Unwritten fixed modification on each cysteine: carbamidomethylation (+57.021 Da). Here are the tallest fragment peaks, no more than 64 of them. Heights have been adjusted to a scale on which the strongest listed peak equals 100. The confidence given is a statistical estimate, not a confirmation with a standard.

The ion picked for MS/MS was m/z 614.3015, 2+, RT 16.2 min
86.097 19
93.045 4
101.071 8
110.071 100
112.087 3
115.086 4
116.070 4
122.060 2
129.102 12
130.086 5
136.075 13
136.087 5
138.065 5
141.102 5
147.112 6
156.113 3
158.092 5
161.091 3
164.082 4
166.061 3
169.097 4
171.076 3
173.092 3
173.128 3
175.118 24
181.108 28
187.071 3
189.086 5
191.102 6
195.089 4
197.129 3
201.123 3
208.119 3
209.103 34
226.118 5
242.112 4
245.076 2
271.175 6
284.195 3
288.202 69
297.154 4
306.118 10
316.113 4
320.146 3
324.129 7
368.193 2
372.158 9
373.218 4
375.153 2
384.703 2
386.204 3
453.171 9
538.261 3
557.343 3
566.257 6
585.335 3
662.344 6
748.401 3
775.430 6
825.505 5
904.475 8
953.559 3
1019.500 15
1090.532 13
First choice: HADEISTADLR
Chance of being right: 99%
Modified residues: none | Mass error: -0.6 ppm | Backbone bonds with an ion: 7 of 10 | Source protein: S-adenosylmethionine synthase 2 (SAM2, P19358) | Location: 198-208 | Species: Saccharomyces cerevisiae | Precursor neutral mass: 1226.588 Da | Specificity: one end was not made by the enzyme
Marked peaks: 175.118 y1+; 288.202 y2+; 662.344 y6+; 775.430 y7+; 904.475 y8+; 1019.500 y9+; 1090.532 y10+; 209.103 b2+; 324.129 b3+; 453.171 b4+; 566.257 b5+; 158.092 y1-NH3+; 271.175 y2-NH3+; 386.204 y3-NH3+; 306.118 b3-H2O+; 181.108 a2+; 538.261 a5+; 161.091 internal ST-CO; 171.076 internal ST-H2O; 173.092 internal TA; 173.128 internal IS-CO; 187.071 internal AD; 189.086 internal ST; 201.123 internal IS; 245.076 internal DE; 316.113 internal ADE; 375.153 internal STAD; 86.097 imm. L/I; 110.071 imm. H; 112.087 imm. R-NH3

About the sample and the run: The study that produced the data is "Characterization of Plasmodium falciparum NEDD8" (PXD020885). The sample was taken from Saccharomyces cerevisiae. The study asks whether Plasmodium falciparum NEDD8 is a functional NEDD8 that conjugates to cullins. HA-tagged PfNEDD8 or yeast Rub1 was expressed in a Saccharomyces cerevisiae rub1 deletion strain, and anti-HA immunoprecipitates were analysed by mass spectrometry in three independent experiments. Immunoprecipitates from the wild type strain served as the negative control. Sample details: strain: BY4741; material: anti-HA immunoprecipitate of cell lysate; genotype: rub1 deletion expressing HA-tagged P. falciparum NEDD8; treatment: anti-HA immunoprecipitation; medium: YPD; extract: in-gel tryptic digest. Digestion enzyme: trypsin. Acquisition details: instrument Q Exactive HF, fragmentation HCD.